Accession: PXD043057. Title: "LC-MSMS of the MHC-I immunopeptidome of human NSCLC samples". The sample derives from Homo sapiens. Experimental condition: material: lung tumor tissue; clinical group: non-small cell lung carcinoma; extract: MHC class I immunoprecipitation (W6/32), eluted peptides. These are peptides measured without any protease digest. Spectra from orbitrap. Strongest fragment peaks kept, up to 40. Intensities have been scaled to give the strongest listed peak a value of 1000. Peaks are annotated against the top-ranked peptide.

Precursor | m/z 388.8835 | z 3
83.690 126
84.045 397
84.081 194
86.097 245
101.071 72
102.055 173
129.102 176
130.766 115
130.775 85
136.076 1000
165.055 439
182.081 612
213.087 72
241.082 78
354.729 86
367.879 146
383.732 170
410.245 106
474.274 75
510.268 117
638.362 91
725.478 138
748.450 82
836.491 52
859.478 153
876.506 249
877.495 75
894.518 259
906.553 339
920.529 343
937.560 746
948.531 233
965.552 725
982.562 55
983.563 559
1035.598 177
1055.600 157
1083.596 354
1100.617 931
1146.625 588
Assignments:
- 182.08: y1 +Y
- 906.55: y7
- 1035.60: y8 +E
- 983.56: b8
- 241.08: b2-H2O
- 510.27: b4-H2O
- 638.36: b5-H2O
- 383.73: b6-H2O 2+
- 894.52: b7-H2O
- 965.55: b8-H2O
- 102.06: a1
- 84.05: Imm-E-H2O
- 84.08: Imm-K-NH3
- 86.10: Imm-L/I
- 101.07: Imm-Q
- 136.08: Imm-Y
Candidate peptides: {"EELRKKQAY": "90%"}
Modifications: none
Molecular formula: C51H85N15O16
Calculated mass: 1163.6299 Da
Mass error: -1.0 ppm
Cleavages seen: 3 of 8
From protein: Angiomotin-like protein 2 (AMOTL2, Q9Y2J4)
Location: 474-482